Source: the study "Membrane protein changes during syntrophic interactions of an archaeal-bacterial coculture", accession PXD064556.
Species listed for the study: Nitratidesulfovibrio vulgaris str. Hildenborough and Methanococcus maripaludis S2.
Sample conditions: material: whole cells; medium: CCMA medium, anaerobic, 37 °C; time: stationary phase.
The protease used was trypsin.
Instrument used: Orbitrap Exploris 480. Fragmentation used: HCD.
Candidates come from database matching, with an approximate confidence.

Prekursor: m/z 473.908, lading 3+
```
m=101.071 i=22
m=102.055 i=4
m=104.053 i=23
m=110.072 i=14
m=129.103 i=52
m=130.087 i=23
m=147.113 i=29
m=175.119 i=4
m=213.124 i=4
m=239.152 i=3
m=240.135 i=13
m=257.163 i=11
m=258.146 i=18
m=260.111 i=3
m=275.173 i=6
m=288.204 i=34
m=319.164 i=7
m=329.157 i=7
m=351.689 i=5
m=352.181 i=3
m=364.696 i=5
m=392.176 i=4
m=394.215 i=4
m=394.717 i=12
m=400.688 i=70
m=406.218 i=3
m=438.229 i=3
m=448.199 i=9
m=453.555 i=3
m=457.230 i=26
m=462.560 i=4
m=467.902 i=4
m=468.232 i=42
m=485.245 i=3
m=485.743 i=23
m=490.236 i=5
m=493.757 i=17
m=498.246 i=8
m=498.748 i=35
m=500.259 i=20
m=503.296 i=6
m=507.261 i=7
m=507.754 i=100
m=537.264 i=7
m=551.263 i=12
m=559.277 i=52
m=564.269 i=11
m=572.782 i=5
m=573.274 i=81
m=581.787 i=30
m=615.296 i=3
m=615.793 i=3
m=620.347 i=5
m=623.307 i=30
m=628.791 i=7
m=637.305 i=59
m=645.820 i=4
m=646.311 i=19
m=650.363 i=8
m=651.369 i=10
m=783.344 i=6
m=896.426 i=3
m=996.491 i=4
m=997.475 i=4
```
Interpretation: RGDREADLTMQK (prob. 99%)
PTMs: none
Calculated monoisotopic mass: 1418.6936 Da
Residues the ladder does not order: R1-D3, E5-D7
Peak identities: 101.071: Q immonium, 102.055: E immonium, 104.053: M immonium, 129.103: y1-H2O+, 130.087: y1-NH3+, 147.113: y1+, 257.163: y2-H2O+, 258.146: y2-NH3+, 275.173: y2+, 329.157: b3+, 392.176: b7-NH3++, 400.688: b7++, 406.218: y3+, 457.230: b8++, 467.902: precursor-H2O+++, 468.232: y8++, 490.236: y4-NH3+, 498.748: b9-H2O++, 507.261: y4+, 507.754: b9++, 564.269: b10-H2O++, 573.274: b10++, 620.347: y5+, 623.307: y11-H2O++, 628.791: b11-NH3++, 637.305: b11++, 783.344: b7-NH3+, 896.426: b8-NH3+, 996.491: b9-H2O+, 997.475: b9-NH3+